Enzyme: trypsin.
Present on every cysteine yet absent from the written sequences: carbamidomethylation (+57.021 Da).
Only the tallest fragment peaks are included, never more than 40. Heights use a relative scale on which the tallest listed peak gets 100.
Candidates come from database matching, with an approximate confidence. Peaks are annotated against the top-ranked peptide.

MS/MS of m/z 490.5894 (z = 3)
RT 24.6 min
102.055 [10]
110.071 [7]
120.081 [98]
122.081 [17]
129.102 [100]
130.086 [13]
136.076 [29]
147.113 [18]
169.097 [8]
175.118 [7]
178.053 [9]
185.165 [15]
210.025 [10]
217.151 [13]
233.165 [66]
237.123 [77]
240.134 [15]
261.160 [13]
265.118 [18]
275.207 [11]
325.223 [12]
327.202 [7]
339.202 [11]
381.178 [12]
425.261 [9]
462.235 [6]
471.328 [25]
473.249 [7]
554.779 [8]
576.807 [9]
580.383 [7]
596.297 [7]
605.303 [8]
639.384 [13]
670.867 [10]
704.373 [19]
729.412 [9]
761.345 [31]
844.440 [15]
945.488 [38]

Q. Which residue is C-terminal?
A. Lysine, symbol K.

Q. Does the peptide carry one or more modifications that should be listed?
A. The answer is no.

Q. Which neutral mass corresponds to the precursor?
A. M = (m/z − 1.00728) × 3 = 1468.746 Da.

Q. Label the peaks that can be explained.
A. y1-H2O+ 129.102; imm. F 120.081; internal TY-CO 237.123; a2+ 233.165; y8+ 945.488; imm. Y 136.076; y4+ 471.328; internal TY 265.118; y1+ 147.113; y7+ 844.440; y1-NH3+ 130.086; b2+ 261.160; internal PVK 325.223; y2+ 275.207; imm. E 102.055; y6+ 729.412; y10++ 605.303; y9++ 554.779; y8++ 473.249; y10-H2O++ 596.297

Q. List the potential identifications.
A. FITYTDEEPVKK
How sure: very strong, 99%

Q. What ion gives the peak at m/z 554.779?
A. m/z 554.779 = y9++; the last 9 residues (YTDEEPVKK), charge 2+.

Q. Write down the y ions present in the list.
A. y1, y2, y4, y6, y7, y8, y9 and y10.

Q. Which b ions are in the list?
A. b2.